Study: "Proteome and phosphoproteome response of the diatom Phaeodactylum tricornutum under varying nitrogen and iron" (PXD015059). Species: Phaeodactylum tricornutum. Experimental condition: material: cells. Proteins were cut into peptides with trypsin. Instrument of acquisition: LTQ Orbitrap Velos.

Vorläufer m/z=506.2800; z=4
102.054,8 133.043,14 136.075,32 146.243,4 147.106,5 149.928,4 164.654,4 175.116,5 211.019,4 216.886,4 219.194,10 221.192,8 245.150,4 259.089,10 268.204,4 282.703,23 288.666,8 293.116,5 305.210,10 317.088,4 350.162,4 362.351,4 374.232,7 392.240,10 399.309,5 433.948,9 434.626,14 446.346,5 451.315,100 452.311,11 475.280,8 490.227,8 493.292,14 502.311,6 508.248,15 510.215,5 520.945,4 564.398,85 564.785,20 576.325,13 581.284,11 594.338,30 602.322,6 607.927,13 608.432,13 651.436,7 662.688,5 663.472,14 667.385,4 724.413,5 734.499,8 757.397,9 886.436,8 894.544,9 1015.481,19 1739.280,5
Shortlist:
#1 (itraq8)-STTYEEIC(cam)AVIK(itraq8) - firm, 99%
Modifications: an iTRAQ 8-plex tag on the N-terminus, carbamidomethylation on C8 and an iTRAQ 8-plex tag on K12 | Elemental formula: C75[13C]14H148N20[15N]2O28S | Calculated mass: 2021.0965 Da | Precursor mass error: -2.7 ppm | Bond coverage: 11 of 11 | Species: Phaeodactylum tricornutum | Precursor neutral mass: 2021.091 Da | Stretches of unproven order: none
Fragment matches:
- y1, 451.315
- y2, 564.398
- immonium Y, 136.075
- b3, 594.338
- y2^2, 282.703
- b6, 1015.481
- b2, 493.292
- immonium C(cam), 133.043
- y3, 663.472
- b3-18, 576.325
- whole tag, 305.210
- b1, 392.240
- int. EE, 259.089
- b4, 757.397
- y5, 894.544
- immonium E, 102.054
- b2-18, 475.280
- b5, 886.436
- y4, 734.499